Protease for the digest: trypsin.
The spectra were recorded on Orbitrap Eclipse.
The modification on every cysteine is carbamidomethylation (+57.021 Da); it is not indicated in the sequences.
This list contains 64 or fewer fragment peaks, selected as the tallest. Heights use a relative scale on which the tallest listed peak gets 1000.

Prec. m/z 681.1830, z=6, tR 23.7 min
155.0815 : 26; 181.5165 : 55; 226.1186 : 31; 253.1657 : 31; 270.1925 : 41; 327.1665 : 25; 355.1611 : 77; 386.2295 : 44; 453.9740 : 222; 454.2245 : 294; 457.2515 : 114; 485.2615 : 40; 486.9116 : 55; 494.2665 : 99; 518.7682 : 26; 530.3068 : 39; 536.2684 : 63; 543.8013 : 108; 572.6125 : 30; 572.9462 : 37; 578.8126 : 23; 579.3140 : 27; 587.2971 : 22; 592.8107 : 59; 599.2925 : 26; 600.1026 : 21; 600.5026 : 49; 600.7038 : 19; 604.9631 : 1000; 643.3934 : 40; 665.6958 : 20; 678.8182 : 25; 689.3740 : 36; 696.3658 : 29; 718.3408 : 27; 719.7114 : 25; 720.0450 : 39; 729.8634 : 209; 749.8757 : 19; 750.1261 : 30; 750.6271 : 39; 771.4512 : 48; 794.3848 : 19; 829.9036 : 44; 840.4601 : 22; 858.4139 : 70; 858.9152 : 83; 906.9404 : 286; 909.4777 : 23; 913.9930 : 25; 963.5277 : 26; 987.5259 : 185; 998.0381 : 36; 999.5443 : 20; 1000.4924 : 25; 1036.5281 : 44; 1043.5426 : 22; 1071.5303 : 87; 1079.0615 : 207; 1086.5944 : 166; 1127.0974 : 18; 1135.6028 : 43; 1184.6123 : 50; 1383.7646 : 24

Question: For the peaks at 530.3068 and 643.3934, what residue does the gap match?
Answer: The gap comes to 113.0866. The residue that fits is leucine or isoleucine (L/I), residue mass 113.0841.

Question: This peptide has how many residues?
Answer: It has 38 residues.

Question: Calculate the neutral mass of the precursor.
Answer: 4081.054 Da, which is the difference m/z − 1.00728 multiplied by 6.

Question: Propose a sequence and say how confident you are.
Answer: LRPYLQTDVPSLKWEVCAIPGAEPSTHGAGGLSHPGQR, probability 0.99

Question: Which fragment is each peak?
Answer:
457.2515	y4
1036.5281	y11
518.7682	y11++
587.2971	y12++
729.8634	y15++
486.9116	y15+++
794.3848	y16++
829.9036	y17++
858.4139	y18++
572.6125	y18+++
906.9404	y19++
604.9631	y19+++
270.1925	b2
530.3068	b4
643.3934	b5
771.4512	b6
386.2295	b6++
987.5259	b8
494.2665	b8++
1086.5944	b9
543.8013	b9++
1383.7646	b12
913.9930	b15++
963.5277	b16++
1043.5426	b17++
1079.0615	b18++
719.7114	b18+++
1135.6028	b19++
253.1657	b2-NH3
485.2615	b8-H2O++
840.4601	b14-H2O++
1127.0974	b19-NH3++
155.0815	int(PG)
226.1186	int(PGA)
355.1611	int(PGAE)
718.3408	int(PYLQTD)
572.9462	y18+++ isotope
720.0450	b18+++ isotope
858.9152	y18++ isotope

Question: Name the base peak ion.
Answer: At m/z 604.9631: y19+++, corresponding to the last 19 residues (PGAEPSTHGAGGLSHPGQR), charge 3+.

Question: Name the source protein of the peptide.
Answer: Uncharacterized protein (CHLRE_01g046324v5, A0A2K3E7R8), residues 155 to 192.